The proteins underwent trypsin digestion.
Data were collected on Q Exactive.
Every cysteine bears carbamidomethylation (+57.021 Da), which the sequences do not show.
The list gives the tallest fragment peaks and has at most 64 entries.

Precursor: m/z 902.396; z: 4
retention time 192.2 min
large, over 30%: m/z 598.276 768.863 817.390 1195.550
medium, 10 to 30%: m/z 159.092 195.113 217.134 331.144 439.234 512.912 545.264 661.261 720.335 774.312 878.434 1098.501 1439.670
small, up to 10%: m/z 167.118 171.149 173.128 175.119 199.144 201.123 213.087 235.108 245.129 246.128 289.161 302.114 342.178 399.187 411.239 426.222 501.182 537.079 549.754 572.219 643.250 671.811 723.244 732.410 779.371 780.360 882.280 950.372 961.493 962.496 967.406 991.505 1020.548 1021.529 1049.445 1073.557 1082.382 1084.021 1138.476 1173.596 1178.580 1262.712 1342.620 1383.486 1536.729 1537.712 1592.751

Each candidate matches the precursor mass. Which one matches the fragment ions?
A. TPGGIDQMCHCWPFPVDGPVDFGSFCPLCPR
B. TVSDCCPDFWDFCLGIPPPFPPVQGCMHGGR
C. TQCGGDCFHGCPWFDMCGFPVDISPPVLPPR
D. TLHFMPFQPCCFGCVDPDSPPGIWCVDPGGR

B fits best.

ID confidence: 99%
Annotation:
y1	175.12
y3	289.16
y4	426.22
y7	774.31
y10	1098.50
y10++	549.75
y11	1195.55
y11++	598.28
y11+++	399.19
y12	1342.62
y12++	671.81
y13	1439.67
y13++	720.34
y14	1536.73
y14++	768.86
y14+++	512.91
y15++	817.39
y15+++	545.26
y21+++	780.36
b2	201.12
b6	723.24
b9	1082.38
b11	1383.49
a2	173.13
PP-CO internal	167.12
PP internal	195.11
PD internal	213.09
PF-CO internal	217.13
PF internal	245.13
WD internal	302.11
CLG internal	331.14
PPPF internal	439.23
PDFWD internal	661.26
Imm-W	159.09